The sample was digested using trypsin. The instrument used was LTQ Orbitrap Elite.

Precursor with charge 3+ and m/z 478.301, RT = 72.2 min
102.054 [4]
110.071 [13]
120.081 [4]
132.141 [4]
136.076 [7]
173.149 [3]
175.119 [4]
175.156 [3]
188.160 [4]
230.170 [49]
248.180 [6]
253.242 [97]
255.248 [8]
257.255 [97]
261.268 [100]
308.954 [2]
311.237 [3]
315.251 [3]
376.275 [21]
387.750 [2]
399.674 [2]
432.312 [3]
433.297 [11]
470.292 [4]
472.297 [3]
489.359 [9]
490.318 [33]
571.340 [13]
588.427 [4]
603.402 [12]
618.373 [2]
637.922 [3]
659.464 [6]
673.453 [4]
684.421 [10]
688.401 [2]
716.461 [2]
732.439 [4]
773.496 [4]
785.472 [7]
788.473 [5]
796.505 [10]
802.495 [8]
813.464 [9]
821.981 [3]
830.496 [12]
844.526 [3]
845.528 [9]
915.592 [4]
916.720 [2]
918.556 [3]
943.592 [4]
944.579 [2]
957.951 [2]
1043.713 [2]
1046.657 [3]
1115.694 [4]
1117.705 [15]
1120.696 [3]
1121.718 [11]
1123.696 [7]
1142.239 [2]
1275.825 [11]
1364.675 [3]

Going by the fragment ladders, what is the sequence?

A neutral mass of 1431.881 Da follows from the precursor at m/z 478.301 with charge 3+.

Reading the y ions from the C-terminus, with water plus a proton (19.018) as the start:
y1 376.275: +357.257 = K(+229.16)
y2 433.297: +57.022 = G
y3 490.318: +57.021 = G
y4 603.402: +113.084 = L/I
y5 732.439: +129.037 = E
y6 845.528: +113.089 = L/I
Gap between the last y ion and the whole peptide (MH+): 587.36 = a stretch that the mass alone does not identify

Sequence with mass gaps: [587.36]LELGGK[TMT6plex]. L = Leu or Ile.

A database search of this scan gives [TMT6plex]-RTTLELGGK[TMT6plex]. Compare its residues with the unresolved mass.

587.36: [TMT6plex]-RTT, 587.359 by calculation
Its calculated mass is 1431.882 Da, and the precursor gives 1431.881.

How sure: secure
Identified fragments:
376.275	y1
433.297	y2
490.318	y3
603.402	y4
732.439	y5
845.528	y6
830.496	b5
472.297	b6 2+
470.292	b2-NH3
571.340	b3-NH3
684.421	b4-NH3
813.464	b5-NH3
802.495	a5
102.054	immonium E
230.170	intact tag